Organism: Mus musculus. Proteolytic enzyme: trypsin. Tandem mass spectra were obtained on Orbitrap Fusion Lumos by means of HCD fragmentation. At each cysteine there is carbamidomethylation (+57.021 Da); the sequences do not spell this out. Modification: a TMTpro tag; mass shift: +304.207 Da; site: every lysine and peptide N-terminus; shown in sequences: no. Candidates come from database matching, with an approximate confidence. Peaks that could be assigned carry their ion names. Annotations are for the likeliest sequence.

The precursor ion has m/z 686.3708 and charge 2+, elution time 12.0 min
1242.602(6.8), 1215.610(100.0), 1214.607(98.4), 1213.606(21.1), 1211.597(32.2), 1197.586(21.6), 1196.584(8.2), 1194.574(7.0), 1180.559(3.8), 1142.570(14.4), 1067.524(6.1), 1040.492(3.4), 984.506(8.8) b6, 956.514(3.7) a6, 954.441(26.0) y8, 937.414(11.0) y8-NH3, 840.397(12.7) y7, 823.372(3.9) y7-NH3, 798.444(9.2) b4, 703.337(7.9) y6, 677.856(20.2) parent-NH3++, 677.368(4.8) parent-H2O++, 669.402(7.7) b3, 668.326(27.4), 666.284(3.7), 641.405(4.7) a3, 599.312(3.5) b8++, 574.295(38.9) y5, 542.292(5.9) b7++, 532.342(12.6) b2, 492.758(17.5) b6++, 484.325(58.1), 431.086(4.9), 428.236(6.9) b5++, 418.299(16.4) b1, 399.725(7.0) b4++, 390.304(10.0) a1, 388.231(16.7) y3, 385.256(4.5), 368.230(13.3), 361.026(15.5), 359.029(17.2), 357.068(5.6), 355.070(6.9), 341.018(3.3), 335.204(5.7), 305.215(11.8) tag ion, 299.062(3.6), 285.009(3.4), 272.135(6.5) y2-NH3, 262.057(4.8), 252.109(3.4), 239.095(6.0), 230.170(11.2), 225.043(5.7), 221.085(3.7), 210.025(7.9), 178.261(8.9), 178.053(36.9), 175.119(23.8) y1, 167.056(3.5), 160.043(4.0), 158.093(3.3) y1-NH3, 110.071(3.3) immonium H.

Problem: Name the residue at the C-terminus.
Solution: R, that is, arginine.

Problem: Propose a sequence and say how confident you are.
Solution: INHEGEVNR
Estimated confidence: 0.99

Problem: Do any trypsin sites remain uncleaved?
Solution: The peptide contains none.

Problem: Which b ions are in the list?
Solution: b1, b2, b3, b4, b5, b6, b7 and b8.

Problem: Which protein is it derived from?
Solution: Histone-binding protein RBBP4 (Rbbp4, Q60972), residues 121 to 129; number of other genes with the same peptide: 1.

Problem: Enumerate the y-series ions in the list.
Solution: y1, y3, y5, y6, y7 and y8.